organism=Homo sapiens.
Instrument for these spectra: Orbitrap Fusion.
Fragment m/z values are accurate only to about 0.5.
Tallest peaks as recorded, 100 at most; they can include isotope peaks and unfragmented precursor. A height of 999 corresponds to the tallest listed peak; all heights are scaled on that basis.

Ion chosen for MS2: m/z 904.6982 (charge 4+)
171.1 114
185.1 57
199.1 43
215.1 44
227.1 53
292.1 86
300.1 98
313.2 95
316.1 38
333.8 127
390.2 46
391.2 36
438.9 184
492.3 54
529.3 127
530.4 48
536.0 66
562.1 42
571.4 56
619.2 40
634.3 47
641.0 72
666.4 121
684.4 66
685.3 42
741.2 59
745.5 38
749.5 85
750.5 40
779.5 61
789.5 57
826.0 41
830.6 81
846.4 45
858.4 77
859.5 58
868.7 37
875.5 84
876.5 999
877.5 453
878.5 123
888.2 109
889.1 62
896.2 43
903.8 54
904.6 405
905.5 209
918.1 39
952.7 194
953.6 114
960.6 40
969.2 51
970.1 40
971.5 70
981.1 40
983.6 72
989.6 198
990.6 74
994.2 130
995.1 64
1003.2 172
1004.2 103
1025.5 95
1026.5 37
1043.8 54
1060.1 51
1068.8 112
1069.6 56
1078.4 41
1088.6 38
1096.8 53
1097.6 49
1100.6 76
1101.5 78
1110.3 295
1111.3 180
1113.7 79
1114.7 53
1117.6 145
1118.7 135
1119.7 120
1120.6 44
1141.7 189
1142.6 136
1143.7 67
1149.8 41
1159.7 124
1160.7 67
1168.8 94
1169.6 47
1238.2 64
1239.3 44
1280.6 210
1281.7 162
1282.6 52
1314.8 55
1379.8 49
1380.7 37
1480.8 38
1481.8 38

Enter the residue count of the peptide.
Residues: 31.

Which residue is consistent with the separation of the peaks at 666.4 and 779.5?
The gap is 113.1, which matches leucine or isoleucine (L/I), residue mass 113.1.

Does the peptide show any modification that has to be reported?
Yes, record a heavy SILAC label on R7 and a heavy SILAC label on R31.

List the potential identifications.
GIELAVR(+10.01)PHSAPEYEDETMTVYQIPIHSEQR(+10.01) (high)

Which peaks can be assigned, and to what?
171.1 -> b2 | 185.1 -> y1 | 300.1 -> b3 | 313.2 -> y2 | 333.8 -> y5++ | 390.2 -> y6++ | 438.9 -> y7++ | 492.3 -> b9++ | 529.3 -> y4 | 530.4 -> y4 isotope | 571.4 -> b11++ | 666.4 -> y5 | 684.4 -> b13++ | 749.5 -> b7 | 750.5 -> b7 isotope | 779.5 -> y6 | 830.6 -> b15++ | 846.4 -> b8 | 858.4 -> y7-H2O | 876.5 -> y7 | 877.5 -> y7 isotope | 888.2 -> b16++ | 952.7 -> b17++ | 983.6 -> b9 | 989.6 -> y8 | 990.6 -> y8 isotope | 994.2 -> b18-H2O++ | 1003.2 -> b18++ | 1068.8 -> b19++ or y27+++ | 1110.3 -> b20-H2O++ | 1113.7 -> a11 | 1117.6 -> y9 | 1141.7 -> b11 | 1142.6 -> b11 isotope | 1159.7 -> b21-H2O++ | 1168.8 -> b21++ | 1238.2 -> y20++ | 1280.6 -> y10 | 1281.7 -> y10 isotope | 1379.8 -> y11 | 1380.7 -> y11 isotope | 1480.8 -> y12 | 1481.8 -> y12 isotope

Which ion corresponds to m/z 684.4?
mz=684.4; ion=b13++; description=the first 13 residues (GIELAVRPHSAPE), charge 2+